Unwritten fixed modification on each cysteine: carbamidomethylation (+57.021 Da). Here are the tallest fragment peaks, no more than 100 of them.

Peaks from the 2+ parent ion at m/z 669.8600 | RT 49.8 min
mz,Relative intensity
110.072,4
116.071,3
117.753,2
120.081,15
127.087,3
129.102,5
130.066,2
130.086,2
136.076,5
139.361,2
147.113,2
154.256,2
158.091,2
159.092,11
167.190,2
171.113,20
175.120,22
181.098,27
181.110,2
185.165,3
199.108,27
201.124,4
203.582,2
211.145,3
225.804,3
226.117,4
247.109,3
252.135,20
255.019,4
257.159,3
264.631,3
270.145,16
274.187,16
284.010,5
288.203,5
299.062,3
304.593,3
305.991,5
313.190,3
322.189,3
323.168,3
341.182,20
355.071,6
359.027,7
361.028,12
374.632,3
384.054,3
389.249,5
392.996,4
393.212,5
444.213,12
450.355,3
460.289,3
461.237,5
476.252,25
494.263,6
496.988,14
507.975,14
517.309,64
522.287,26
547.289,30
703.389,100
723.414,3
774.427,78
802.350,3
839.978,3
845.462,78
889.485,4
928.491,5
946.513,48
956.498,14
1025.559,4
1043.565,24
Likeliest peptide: [-17.0265]-QALPTAAWGATLR (99%)
Chemical formula: C61H95N17O17
Mass error: -2.8 ppm
Explained intensity: 74%
Cleavages seen: 10 of 12
From protein: BLOC-2 complex member HPS6 (HPS6, Q86YV9)
Species: Homo sapiens
Precursor neutral mass: 1337.705 Da
Peak labels: 703.389 (y6), 774.427 (y7), 845.462 (y8), 517.309 (y5), 946.513 (y9), 547.289 (b6-H2O), 199.108 (int. PT), 181.098 (int. PT-H2O), 522.287 (y10²⁺), 476.252 (b5-H2O), 1043.565 (y10), 175.120 (y1), 171.113 (int. PT-CO), 341.182 (int. PTAA), 252.135 (int. PTA-H2O), 270.145 (int. PTA), 159.092 (imm. W), 494.263 (b5), 389.249 (y3), 288.203 (y2), 393.212 (b4), 1025.559 (y10-H2O), 460.289 (y4), 211.145 (int. LP), 158.091 (y1-NH3)

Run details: The sample analysed here came from Homo sapiens. The technique used to fragment the peptides was HCD.